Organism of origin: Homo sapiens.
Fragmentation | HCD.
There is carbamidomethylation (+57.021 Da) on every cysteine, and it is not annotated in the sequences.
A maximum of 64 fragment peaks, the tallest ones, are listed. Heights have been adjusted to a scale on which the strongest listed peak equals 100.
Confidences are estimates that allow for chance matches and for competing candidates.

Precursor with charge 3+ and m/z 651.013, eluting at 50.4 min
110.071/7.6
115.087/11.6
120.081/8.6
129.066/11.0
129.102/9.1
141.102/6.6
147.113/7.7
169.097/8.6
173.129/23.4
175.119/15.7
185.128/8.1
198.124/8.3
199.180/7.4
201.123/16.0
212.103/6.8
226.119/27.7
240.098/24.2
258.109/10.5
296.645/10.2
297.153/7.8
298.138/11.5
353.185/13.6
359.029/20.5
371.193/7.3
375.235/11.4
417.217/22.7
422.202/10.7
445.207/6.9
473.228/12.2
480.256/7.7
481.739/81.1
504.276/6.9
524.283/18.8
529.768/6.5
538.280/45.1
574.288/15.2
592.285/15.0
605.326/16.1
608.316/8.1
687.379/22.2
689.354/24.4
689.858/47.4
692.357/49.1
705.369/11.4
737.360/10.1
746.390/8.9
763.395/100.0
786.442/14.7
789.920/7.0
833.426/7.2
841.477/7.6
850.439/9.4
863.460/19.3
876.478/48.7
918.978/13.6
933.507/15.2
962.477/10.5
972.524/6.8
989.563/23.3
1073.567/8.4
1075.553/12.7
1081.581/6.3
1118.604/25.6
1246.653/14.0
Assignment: PQAASHLQELLASTESIR (confident)
Modified residues: none; Chemical formula: C83H139N25O29; Cleavages seen: 13 of 17; Protein match: Interferon-inducible GTPase 5 (IRGC, Q6NXR0); Taxon: Homo sapiens
Annotation:
immonium H	110.071
int(SI-CO)	173.129
y1	175.119
int(LA)	185.128
a2	198.124
int(SI)	201.123
b2	226.119
int(QE-H2O)	240.098
int(QE)	258.109
b6^2	296.645
b3	297.153
b7^2	353.185
int(LQE)	371.193
y3	375.235
b8^2	417.217
b9-NH3^2	473.228
b9^2	481.739
y4	504.276
b10-NH3^2	529.768
b10^2	538.280
b6	592.285
y5	605.326
y6	692.357
b7	705.369
y7	763.395
b8	833.426
y16^2	863.460
y8	876.478
y17-NH3^2	918.978
b9	962.477
y9	989.563
b10	1075.553
y10	1118.604
y11	1246.653